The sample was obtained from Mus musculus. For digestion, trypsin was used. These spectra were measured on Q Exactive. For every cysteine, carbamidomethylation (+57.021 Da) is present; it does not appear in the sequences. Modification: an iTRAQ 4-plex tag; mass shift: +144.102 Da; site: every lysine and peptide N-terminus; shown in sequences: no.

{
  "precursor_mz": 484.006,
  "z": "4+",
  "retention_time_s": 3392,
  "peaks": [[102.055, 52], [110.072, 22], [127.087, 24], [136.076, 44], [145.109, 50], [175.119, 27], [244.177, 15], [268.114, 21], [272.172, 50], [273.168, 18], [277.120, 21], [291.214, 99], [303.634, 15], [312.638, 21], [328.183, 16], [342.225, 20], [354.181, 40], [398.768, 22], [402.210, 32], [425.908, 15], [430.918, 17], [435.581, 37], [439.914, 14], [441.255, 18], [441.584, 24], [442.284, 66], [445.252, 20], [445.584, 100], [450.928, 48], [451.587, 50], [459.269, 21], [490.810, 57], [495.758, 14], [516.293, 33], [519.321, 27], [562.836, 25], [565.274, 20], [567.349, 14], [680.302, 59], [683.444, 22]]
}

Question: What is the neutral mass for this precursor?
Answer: Neutral mass: 1931.995 Da; formula: (m/z − 1.00728) × 4.

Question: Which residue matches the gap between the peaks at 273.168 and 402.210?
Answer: Difference 129.042, in line with glutamate (E) (residue mass 129.043).

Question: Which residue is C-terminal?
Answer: Lysine [K].

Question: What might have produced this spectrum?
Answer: QEYDESGPSIVHRK (firm)

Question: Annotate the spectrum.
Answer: 102.055: E immonium, 110.072: H immonium, 136.076: Y immonium, 145.109: intact tag, 273.168: b1, 291.214: y1, 342.225: y4(2+), 398.768: y5(2+), 402.210: b2, 442.284: y6(2+), 490.810: y7(2+), 519.321: y8(2+), 562.836: y9(2+), 565.274: b3, 567.349: y3-NH3, 680.302: b4, 683.444: y4

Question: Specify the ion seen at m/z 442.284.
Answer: The peak at m/z 442.284 comes from y6(2+), that is, the last 6 residues (SIVHRK), charge 2+.